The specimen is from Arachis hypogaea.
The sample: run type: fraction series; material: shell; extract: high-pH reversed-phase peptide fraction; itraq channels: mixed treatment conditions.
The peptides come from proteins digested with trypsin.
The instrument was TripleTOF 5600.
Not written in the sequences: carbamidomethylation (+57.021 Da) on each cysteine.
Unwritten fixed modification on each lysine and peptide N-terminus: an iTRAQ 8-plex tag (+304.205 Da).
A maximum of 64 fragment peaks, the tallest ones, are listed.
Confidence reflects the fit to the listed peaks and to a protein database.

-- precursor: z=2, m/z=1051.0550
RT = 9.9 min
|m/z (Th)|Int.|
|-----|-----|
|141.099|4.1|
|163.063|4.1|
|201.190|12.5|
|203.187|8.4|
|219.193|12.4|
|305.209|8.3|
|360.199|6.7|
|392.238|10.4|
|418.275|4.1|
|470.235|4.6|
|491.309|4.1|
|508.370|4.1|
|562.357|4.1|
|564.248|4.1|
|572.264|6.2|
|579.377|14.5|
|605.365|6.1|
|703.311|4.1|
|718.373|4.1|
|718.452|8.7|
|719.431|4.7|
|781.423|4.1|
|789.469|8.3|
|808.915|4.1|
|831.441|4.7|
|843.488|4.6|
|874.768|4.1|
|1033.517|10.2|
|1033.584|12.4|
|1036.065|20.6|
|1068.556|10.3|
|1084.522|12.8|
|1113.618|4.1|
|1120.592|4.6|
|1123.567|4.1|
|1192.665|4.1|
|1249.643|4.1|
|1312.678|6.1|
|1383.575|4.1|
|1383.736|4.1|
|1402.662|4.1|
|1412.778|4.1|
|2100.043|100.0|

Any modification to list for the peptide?
No modification to report.

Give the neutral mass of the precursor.
Multiplying (m/z − 1.00728) by 2 gives a neutral mass of 2100.095 Da.

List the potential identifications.
SVNLAEDSEASDQK
Confidence: near certain

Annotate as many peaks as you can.
b1	392.238
b2	491.309
y2-NH3	562.357
y2	579.377
b3	605.365
b4	718.452
y4	781.423
b5	789.469
y7	1068.556
b8	1120.592
b9	1249.643

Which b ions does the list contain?
b1, b2, b3, b4, b5, b8 and b9.

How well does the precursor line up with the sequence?
Since the calculated m/z is 1051.0471, the error works out to +7.5 ppm.

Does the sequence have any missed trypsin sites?
Count: 0.